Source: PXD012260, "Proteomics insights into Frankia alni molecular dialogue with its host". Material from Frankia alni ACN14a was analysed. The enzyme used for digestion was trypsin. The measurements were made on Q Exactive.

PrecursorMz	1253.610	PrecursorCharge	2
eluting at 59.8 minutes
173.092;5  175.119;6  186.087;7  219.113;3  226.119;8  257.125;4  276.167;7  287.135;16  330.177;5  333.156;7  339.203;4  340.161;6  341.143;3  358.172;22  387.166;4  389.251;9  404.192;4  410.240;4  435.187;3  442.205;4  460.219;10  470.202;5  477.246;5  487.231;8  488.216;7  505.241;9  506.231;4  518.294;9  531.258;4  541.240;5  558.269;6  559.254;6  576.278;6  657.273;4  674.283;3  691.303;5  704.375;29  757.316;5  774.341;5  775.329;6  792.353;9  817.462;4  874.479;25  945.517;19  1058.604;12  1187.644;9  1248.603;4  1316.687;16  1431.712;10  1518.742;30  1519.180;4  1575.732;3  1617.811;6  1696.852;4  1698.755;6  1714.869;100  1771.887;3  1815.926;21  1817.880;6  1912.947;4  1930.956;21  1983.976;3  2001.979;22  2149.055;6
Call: TANAFADTPVSDEELAGIWELTR
Conf.: 99%
Modified residues: none
Elemental formula: C110H168N28O39
Share of listed intensity explained: 87%
Cleavages seen: 21 of 22
Species: Frankia alni
Precursor neutral mass: 2505.205 Da
Order not shown by the fragments: T1-A2
Fragment assignments: y15 at 1714.869, y13 at 1518.742, y5 at 704.375, y7 at 874.479, b4 at 358.172, y18 at 2001.979, y16 at 1815.926, y17 at 1930.956, y8 at 945.517, y11 at 1316.687, b3 at 287.135, y9 at 1058.604, y12 at 1431.712, b8 at 792.353, y3 at 389.251, b5 at 505.241, y10 at 1187.644, y4 at 518.294, b5-H2O at 487.231, b5-NH3 at 488.216, internal-AN at 186.087, internal-NAF at 333.156, y2 at 276.167, y1 at 175.119, b4-H2O at 340.161, b8-NH3 at 775.329, y14 at 1617.811, b6 at 576.278, y19 at 2149.055, b6-H2O at 558.269, b6-NH3 at 559.254, b8-H2O at 774.341, b7 at 691.303, b2 at 173.092, a4 at 330.177, a5 at 477.246, y6 at 817.462, y15-H2O at 1696.852, internal-ANA at 257.125, internal-ANAF at 404.192, y17-H2O at 1912.947, internal-PVSDEE at 657.273, b7-NH3 at 674.283, internal-FADT at 435.187, y18-H2O at 1983.976, internal-AF at 219.113, b4-NH3 at 341.143